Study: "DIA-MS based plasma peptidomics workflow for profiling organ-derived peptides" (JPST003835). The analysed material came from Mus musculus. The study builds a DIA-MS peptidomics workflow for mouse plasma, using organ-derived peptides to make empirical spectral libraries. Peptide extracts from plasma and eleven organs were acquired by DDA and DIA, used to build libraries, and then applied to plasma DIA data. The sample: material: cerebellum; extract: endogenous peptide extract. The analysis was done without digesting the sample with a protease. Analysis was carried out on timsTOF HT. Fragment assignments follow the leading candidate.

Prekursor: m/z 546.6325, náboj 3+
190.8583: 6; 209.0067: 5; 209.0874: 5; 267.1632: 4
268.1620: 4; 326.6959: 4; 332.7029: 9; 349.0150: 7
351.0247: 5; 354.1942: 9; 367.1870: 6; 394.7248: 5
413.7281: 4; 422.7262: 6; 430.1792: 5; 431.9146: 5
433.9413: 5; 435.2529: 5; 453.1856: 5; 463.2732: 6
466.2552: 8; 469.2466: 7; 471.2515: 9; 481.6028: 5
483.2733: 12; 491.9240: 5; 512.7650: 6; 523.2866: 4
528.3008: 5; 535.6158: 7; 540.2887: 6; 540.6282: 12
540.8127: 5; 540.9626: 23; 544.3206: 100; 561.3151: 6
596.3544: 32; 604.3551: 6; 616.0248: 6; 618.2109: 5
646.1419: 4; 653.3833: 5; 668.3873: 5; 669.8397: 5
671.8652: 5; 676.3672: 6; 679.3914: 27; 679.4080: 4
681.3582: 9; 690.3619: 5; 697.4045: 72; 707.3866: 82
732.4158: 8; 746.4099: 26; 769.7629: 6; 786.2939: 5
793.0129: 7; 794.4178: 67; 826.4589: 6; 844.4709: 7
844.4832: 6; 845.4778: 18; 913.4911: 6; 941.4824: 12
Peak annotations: 544.3206 [y5], 707.3866 [y6], 354.1942 [y6^2], 794.4178 [y7], 941.4824 [y8], 471.2515 [y8^2], 483.2733 [b4], 596.3544 [b5], 697.4045 [b6], 844.4709 [b7], 466.2552 [b8^2], 746.4099 [b13^2], 690.3619 [y6-NH3], 512.7650 [y9-H2O^2], 679.3914 [b6-H2O], 826.4589 [b7-H2O], 413.7281 [b7-H2O^2], 913.4911 [b8-H2O], 681.3582 [b12-NH3^2], 540.6282 [prec-H2O^3], 540.9626 [prec-NH3^3]
Interpretation: KPWALTFSYGRALQ (high, 99%)
Mass error: +1.9 ppm
Intensity explained: 68%
Observed mass: 1636.876 Da
Order not shown by the fragments: K1-A4, G10-L13